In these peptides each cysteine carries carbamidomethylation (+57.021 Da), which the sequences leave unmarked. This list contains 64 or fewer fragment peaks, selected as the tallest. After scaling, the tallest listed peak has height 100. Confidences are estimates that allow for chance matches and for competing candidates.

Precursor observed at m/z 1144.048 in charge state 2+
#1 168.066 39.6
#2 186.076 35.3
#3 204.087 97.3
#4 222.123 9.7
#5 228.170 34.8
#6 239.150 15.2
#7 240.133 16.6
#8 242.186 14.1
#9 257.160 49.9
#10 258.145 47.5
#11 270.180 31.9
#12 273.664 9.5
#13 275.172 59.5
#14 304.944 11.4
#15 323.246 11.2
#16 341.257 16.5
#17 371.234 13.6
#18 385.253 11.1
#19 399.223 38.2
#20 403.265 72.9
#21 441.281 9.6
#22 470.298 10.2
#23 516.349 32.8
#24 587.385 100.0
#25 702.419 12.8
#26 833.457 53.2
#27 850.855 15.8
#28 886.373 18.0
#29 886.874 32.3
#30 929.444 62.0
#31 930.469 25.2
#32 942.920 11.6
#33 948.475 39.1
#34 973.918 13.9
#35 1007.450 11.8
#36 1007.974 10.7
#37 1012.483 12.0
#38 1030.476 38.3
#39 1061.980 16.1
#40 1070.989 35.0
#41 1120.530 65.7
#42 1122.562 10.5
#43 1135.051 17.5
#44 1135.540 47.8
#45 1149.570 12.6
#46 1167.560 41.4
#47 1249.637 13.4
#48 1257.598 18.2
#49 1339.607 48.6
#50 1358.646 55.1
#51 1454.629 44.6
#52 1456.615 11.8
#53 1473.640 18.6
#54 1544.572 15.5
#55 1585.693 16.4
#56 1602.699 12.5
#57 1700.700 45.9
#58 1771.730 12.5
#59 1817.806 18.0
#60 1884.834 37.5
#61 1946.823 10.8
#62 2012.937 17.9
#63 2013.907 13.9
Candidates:
#1 VKLESQEDTHGDDMDALKQK: 0.99
Calculated mass: 2286.0798 Da; Matched intensity: 78%; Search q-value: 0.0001; From protein: Superoxide dismutase copper/zinc binding domain-containing protein (DPMN_117744, A0A9D4JL19); Taxon: Dreissena polymorpha; Neutral mass: 2286.081 Da; Stretches of unproven order: V1-K2, S5-Q6, G11-D12
Ion assignments: 587.385 (y5+), 403.265 (y3+), 1120.530 (y10+), 929.444 (b8+), 275.172 (y2+), 1358.646 (y12+), 833.457 (y7+), 257.160 (y2-H2O+), 1339.607 (b12+), 1135.540 (prec-NH3++), 258.145 (y2-NH3+), 1700.700 (b15+), 1454.629 (b13+), 1167.560 (b10+), 948.475 (y8+), 1030.476 (y18++), 1884.834 (b17+), 1070.989 (b19++), 228.170 (b2+), 516.349 (y4+), 886.874 (b16++ iso1), 930.469 (y8-H2O+), 1473.640 (y13+), 1257.598 (y11+), 886.373 (b16++), 1817.806 (y16+), 2012.937 (b18+), 1135.051 (prec-H2O++), 341.257 (b3+), 1585.693 (b14+), 1061.980 (b19-H2O++), 850.855 (b15++), 242.186 (KL internal), 973.918 (y17++), 702.419 (y6+), 1149.570 (b10-H2O+), 1771.730 (b16+), 1602.699 (y14+), 1012.483 (b9-H2O+), 1456.615 (y13-NH3+), 942.920 (b17++), 323.246 (b3-H2O+), 385.253 (y3-H2O+), 1946.823 (y17+), 470.298 (b4+), 441.281 (ALKQ internal)

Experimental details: The sample was prepared from Dreissena polymorpha. Digested with trypsin. The instrument used was Q Exactive HF.